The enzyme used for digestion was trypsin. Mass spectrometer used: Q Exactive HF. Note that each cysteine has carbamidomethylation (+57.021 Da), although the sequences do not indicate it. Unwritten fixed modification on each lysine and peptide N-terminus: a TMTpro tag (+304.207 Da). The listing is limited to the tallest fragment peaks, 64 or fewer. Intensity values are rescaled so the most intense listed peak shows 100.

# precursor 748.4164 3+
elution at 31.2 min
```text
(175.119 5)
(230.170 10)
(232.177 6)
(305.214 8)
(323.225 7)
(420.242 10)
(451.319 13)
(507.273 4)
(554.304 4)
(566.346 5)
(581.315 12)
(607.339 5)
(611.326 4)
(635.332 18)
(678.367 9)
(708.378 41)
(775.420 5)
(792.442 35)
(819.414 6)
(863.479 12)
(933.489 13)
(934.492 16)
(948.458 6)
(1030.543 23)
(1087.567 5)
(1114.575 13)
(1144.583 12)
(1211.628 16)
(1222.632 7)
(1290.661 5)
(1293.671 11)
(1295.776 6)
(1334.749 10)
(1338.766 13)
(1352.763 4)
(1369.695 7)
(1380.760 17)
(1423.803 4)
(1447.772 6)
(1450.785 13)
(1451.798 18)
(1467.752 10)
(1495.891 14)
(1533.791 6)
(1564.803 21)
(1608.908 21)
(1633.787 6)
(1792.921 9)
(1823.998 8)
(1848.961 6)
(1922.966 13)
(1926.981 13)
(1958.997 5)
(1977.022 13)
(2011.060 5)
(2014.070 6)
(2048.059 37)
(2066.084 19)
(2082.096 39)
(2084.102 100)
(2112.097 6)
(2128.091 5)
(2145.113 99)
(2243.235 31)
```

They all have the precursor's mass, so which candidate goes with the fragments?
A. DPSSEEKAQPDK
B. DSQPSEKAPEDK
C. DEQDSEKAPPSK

The answer is B. The b and y ion matches total 5 for A, 15 for B and 4 for C.

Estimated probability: 0.99
Fragment ions:
305.214,whole tag
420.242,b1
451.319,y1
507.273,b2
566.346,y2
607.339,a3
635.332,b3
678.367,y3-NH3
775.420,y4-NH3
792.442,y4
819.414,b5
863.479,y5
948.458,b6
1295.776,y6
1352.763,a7
1380.760,b7
1423.803,a8
1451.798,b8
1608.908,y9
1792.921,b11
1823.998,y11
2243.235,parent